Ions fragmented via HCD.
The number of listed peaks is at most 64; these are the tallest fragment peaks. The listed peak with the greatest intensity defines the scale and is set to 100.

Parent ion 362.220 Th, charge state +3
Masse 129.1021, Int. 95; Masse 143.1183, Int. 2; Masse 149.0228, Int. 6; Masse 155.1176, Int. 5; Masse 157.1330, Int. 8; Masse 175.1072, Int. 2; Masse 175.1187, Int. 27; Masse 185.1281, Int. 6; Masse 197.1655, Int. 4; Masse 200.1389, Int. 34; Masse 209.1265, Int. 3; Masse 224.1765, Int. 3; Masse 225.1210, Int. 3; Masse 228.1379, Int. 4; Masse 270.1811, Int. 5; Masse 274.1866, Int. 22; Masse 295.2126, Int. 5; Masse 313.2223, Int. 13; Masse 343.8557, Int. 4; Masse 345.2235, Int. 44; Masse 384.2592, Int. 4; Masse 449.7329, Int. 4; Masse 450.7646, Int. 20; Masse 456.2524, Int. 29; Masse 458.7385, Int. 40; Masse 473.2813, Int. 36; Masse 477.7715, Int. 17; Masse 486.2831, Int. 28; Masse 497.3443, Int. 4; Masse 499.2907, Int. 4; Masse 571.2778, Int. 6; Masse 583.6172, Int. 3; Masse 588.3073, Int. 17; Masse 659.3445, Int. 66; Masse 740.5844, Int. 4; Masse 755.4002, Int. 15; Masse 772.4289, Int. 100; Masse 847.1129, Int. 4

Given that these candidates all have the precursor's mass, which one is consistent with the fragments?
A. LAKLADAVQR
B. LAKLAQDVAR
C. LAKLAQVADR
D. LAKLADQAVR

D, LAKLADQAVR.

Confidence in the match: near certain
Fragment annotation: 157.1330 -> a2, 175.1187 -> y1, 185.1281 -> b2, 200.1389 -> internal-AK, 274.1866 -> y2, 295.2126 -> b3-H2O, 313.2223 -> b3, 345.2235 -> y3, 384.2592 -> internal-AKLA, 450.7646 -> y8^2, 456.2524 -> y4-NH3, 473.2813 -> y4, 477.7715 -> y9-NH3^2, 486.2831 -> y9^2, 497.3443 -> b5, 571.2778 -> y5-NH3, 588.3073 -> y5, 659.3445 -> y6, 755.4002 -> y7-NH3, 772.4289 -> y7